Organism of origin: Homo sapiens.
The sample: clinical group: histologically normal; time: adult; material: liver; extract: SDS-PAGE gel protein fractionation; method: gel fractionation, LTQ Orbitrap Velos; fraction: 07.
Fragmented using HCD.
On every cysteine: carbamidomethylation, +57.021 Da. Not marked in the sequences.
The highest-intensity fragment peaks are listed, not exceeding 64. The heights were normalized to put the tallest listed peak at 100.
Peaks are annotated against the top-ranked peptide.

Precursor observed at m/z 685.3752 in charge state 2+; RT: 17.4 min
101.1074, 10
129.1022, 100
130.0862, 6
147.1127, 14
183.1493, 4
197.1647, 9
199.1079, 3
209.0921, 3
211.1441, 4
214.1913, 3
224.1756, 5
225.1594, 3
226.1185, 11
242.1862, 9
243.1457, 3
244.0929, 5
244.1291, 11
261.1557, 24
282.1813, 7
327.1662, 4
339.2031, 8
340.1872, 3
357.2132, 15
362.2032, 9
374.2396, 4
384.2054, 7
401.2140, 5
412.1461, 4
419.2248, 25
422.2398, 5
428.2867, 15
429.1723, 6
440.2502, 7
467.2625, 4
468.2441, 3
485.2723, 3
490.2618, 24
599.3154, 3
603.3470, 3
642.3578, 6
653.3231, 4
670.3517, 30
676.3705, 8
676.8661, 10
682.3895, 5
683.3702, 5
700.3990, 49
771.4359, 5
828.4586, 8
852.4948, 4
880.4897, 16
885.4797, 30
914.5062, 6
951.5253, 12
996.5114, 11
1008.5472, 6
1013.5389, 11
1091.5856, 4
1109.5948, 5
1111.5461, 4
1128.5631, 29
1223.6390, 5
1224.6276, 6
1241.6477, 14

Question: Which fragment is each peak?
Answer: 147.1127 = y1, 261.1557 = y2, 362.2032 = y3, 419.2248 = y4, 490.2618 = y5, 603.3470 = y6, 700.3990 = y7, 771.4359 = y8, 828.4586 = y9, 885.4797 = y10, 1013.5389 = y11, 1128.5631 = y12, 1241.6477 = y13, 242.1862 = b2, 357.2132 = b3, 485.2723 = b4, 599.3154 = b6, 670.3517 = b7, 384.2054 = b8²⁺, 880.4897 = b9, 951.5253 = b10, 1008.5472 = b11, 1109.5948 = b12, 1223.6390 = b13, 129.1022 = y1-H2O, 130.0862 = y1-NH3, 243.1457 = y2-H2O, 244.1291 = y2-NH3, 401.2140 = y4-H2O, 682.3895 = y7-H2O, 683.3702 = y7-NH3, 996.5114 = y11-NH3, 1111.5461 = y12-NH3, 1224.6276 = y13-NH3, 224.1756 = b2-H2O, 225.1594 = b2-NH3, 339.2031 = b3-H2O, 340.1872 = b3-NH3, 467.2625 = b4-H2O, 468.2441 = b4-NH3, 653.3231 = b7-NH3, 327.1662 = b7-NH3²⁺, 1091.5856 = b12-H2O, 101.1074 = a1, 214.1913 = a2, 642.3578 = a7, 852.4948 = a9, 676.3705 = prec-H2O²⁺, 676.8661 = prec-NH3²⁺, 183.1493 = internal-PL-CO, 211.1441 = internal-PL, 226.1185 = internal-GAP, 244.0929 = internal-DQ, 282.1813 = internal-APL, 440.2502 = internal-PLAGT

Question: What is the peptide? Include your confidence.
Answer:
* KLDQGGAPLAGTNK [confident]